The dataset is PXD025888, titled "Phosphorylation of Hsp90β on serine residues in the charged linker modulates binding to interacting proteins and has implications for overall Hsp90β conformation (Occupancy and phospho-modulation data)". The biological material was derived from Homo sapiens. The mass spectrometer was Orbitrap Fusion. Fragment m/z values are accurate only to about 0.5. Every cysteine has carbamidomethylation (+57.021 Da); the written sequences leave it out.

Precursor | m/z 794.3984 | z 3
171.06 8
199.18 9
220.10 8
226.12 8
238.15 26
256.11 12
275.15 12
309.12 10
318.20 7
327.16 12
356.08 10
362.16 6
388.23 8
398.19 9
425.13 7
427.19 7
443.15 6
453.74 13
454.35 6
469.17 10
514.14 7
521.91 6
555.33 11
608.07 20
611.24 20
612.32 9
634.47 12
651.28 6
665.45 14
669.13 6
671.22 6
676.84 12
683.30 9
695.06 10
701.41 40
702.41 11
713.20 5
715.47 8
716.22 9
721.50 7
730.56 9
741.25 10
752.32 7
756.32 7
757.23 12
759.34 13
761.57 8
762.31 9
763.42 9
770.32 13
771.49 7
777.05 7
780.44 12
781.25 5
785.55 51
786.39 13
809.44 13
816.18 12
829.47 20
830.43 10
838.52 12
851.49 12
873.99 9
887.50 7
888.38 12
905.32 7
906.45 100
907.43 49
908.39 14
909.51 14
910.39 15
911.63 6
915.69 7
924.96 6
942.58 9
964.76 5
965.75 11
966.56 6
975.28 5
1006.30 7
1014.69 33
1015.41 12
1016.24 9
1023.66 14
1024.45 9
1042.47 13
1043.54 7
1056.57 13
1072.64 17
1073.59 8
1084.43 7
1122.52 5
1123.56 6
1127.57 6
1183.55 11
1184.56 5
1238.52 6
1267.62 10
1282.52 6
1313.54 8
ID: TK(+8.01)PTQAAGPSS(+79.97)PQK(+8.01)PPTPEETK(+8.01)
Confidence: 85%
Other possibilities: TK(+8.01)PTQAAGPS(+79.97)SPQK(+8.01)PPTPEETK(+8.01), 10%
Positional isomers that this scan does not fully resolve.
Modifications: a heavy SILAC label on K2, phosphorylation on S11, a heavy SILAC label on K14 and a heavy SILAC label on K22 | Formula: C80[13C]18H162N21[15N]6O38P | Calculated monoisotopic mass: 2380.1738 Da | Bonds covered: 11 of 21 | From protein: DNA repair protein XRCC1 (XRCC1, P18887) | Position in protein: 437-458 | Neutral mass: 2380.173 Da
Fragment annotation, taking the likeliest candidate: 906.45 [y8], 907.43 [y8 isotope], 1014.69 [b20-H3PO4 2+], 238.15 [b2], 611.24 [y5], 1072.64 [y20 2+], 909.51 [y17 2+], 453.74 [y8 2+], 809.44 [y7], 1042.47 [y9], 256.11 [y2], 838.52 [y15 2+], 634.47 [y11 2+], 1267.62 [y11], 873.99 [y16 2+], 612.32 [y5 isotope], 220.10 [b2-H2O], 752.32 [y13-H2O 2+], 1043.54 [y9 isotope], 514.14 [y4], 521.91 [y9 2+]